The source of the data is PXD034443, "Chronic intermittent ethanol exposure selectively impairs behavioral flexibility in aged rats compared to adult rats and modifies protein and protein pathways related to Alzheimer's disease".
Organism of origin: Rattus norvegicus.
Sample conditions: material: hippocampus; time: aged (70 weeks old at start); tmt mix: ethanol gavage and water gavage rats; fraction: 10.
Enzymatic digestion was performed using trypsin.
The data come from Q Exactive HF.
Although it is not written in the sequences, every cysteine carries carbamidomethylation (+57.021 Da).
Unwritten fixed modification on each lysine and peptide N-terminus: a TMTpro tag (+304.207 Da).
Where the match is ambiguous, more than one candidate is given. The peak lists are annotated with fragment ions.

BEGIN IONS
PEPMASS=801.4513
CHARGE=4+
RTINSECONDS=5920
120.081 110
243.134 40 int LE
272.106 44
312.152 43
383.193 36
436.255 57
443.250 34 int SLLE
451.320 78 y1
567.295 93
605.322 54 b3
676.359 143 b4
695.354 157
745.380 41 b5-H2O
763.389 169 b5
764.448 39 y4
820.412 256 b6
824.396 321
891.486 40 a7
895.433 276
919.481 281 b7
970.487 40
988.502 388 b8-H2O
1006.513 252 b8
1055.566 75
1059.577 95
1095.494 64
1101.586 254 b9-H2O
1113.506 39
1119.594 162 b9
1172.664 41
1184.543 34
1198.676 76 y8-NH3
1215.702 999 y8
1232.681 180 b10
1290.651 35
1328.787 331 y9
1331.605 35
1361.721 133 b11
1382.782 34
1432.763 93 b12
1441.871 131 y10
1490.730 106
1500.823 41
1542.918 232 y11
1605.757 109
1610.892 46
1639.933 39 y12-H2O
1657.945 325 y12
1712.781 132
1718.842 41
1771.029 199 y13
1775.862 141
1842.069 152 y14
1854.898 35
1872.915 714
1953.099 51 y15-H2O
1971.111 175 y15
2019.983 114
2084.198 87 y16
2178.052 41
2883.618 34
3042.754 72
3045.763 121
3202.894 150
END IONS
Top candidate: EGNASGVSLLEALDTILPPTRPTDK (99%)
Mods: only the fixed ones
Formula: C128[13C]14H238N32[15N]4O46
Calculated monoisotopic mass: 3201.7742 Da
Error: +0.6 ppm
Intensity explained: 61%
Bonds covered: 17 of 24
Measured neutral mass: 3201.776 Da
Residues whose order the peaks leave open: E1-N3, P18-R21, P22-D24